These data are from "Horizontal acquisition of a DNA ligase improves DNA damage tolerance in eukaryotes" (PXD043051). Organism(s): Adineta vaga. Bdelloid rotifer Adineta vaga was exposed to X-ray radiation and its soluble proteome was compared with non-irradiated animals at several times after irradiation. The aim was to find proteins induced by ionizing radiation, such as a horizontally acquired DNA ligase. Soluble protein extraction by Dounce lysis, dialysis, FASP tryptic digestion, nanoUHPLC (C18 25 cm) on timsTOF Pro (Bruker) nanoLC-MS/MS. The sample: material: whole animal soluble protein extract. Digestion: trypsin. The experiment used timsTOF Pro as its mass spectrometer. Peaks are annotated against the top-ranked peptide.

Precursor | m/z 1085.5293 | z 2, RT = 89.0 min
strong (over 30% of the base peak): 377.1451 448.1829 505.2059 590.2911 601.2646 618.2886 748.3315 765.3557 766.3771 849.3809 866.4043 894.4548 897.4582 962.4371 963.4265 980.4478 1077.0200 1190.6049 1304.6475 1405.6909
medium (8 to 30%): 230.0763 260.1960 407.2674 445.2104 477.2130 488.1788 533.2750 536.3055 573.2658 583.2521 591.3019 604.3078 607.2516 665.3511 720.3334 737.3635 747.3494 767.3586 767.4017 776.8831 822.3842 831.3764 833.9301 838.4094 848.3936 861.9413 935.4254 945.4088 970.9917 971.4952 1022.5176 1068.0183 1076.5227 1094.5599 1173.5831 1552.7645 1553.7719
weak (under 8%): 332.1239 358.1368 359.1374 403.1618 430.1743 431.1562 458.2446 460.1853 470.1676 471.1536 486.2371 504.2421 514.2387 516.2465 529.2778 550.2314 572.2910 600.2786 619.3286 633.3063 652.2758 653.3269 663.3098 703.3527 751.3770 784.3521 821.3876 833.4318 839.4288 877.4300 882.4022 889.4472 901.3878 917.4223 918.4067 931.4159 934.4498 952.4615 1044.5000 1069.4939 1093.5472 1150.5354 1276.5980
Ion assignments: 260.1960 = y2 +LK; 407.2674 = y3 +F; 536.3055 = y4 +E; 665.3511 = y5 +E; 894.4548 = y7 +QT; 1022.5176 = y8 +Q; 1093.5472 = y9 +A; 1190.6049 = y10 +P; 1304.6475 = y11 +N; 1405.6909 = y12 +T; 703.3527 = y12²⁺; 1552.7645 = y13 +F; 776.8831 = y13²⁺; 833.4318 = y14²⁺ +L; 861.9413 = y15²⁺ +G; 897.4582 = y16²⁺ +A; 970.9917 = y17²⁺ +F; 230.0763 = b2 +DN; 377.1451 = b3 +F; 448.1829 = b4 +A; 505.2059 = b5 +G; 618.2886 = b6 +L; 765.3557 = b7 +F; 866.4043 = b8 +T; 980.4478 = b9 +N; 1276.5980 = b12 +PAQ; 877.4300 = y7-NH3; 1173.5831 = y10-NH3; 359.1374 = b3-H2O; 430.1743 = b4-H2O; 431.1562 = b4-NH3; 488.1788 = b5-NH3; 600.2786 = b6-H2O; 601.2646 = b6-NH3; 747.3494 = b7-H2O; 748.3315 = b7-NH3; 848.3936 = b8-H2O; 849.3809 = b8-NH3; 962.4371 = b9-H2O; 963.4265 = b9-NH3; 477.2130 = a5; 590.2911 = a6; 737.3635 = a7; 838.4094 = a8; 1076.5227 = prec-H2O²⁺; 1077.0200 = prec-NH3²⁺; 971.4952 = y17²⁺ M+1; 1553.7719 = y13 M+1
Suggested sequence: DNFAGLFTNPAQQTEEFLK 99%
Modifications: none; Theoretical neutral mass: 2169.0378 Da; Precursor mass error: +2.9 ppm; Cleavages seen: 15 of 18; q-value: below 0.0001; Measured neutral mass: 2169.044 Da